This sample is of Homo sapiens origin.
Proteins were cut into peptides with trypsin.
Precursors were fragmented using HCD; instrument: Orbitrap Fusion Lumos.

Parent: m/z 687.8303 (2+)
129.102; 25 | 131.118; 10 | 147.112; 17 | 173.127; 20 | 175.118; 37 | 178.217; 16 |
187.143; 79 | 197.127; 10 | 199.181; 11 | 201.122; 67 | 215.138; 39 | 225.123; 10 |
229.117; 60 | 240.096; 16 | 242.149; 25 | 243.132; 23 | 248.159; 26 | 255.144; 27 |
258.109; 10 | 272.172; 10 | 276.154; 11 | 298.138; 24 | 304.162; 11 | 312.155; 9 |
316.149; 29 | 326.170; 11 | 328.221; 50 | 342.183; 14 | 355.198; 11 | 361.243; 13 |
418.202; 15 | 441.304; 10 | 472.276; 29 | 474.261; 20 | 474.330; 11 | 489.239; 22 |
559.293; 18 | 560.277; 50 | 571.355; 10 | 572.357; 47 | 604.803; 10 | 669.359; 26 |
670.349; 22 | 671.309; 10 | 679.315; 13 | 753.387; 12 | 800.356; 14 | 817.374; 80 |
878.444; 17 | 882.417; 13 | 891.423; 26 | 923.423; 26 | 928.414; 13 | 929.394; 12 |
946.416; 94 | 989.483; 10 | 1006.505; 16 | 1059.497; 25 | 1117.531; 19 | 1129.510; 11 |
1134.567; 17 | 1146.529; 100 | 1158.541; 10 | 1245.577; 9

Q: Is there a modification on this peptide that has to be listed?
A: Negative.

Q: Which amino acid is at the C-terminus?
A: Arginine, symbol R.

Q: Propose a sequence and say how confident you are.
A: VESLEQEAANER
ID confidence: very high, 99%

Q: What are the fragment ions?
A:
- 175.118: y1
- 304.162: y2
- 418.202: y3
- 489.239: y4
- 560.277: y5
- 817.374: y7
- 946.416: y8
- 1059.497: y9
- 1146.529: y10
- 229.117: b2
- 316.149: b3
- 671.309: y6-H2O
- 800.356: y7-NH3
- 928.414: y8-H2O
- 929.394: y8-NH3
- 1129.510: y10-NH3
- 298.138: b3-H2O
- 201.122: a2
- 679.315: precursor-NH3²⁺
- 215.138: internal LE-CO
- 225.123: internal LE-H2O
- 240.096: internal EQ-H2O
- 243.132: internal LE
- 258.109: internal EQ

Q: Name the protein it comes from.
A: Amyloid-beta precursor protein (APP, P05067), residues 439 to 450.